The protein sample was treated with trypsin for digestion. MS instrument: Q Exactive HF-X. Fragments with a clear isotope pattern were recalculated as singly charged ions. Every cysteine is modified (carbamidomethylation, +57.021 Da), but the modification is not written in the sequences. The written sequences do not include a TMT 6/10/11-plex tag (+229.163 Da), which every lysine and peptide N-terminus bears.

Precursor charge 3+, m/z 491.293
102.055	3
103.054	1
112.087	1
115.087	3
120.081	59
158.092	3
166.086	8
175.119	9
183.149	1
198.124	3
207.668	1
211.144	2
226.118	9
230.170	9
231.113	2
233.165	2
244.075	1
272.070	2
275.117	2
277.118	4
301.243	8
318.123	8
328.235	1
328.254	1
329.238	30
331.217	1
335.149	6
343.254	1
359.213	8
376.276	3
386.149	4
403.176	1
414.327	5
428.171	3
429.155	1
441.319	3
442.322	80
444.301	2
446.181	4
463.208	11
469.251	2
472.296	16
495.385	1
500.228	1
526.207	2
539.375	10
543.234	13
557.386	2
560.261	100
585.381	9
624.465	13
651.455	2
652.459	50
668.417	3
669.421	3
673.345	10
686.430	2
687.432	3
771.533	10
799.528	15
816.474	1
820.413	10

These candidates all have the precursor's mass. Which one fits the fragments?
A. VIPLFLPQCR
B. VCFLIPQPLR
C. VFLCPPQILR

Which one? A, VIPLFLPQCR. Matched b and y ions: 11 for A, 2 for B and 2 for C.

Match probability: 99%
Fragment annotation:
m/z 175.119: y1 +R
m/z 335.149: y2 +C
m/z 463.208: y3 +Q
m/z 560.261: y4 +P
m/z 673.345: y5 +L
m/z 820.413: y6 +F
m/z 329.238: b1 +V
m/z 442.322: b2 +I
m/z 539.375: b3 +P
m/z 652.459: b4 +L
m/z 799.528: b5 +F
m/z 158.092: y1-NH3
m/z 318.123: y2-NH3
m/z 446.181: y3-NH3
m/z 543.234: y4-NH3
m/z 301.243: a1
m/z 414.327: a2
m/z 624.465: a4
m/z 771.533: a5
m/z 183.149: int IP-CO
m/z 198.124: int PQ-CO
m/z 211.144: int IP
m/z 226.118: int PQ
m/z 386.149: int PQC
m/z 112.087: Imm-R-NH3
m/z 120.081: Imm-F
m/z 230.170: whole tag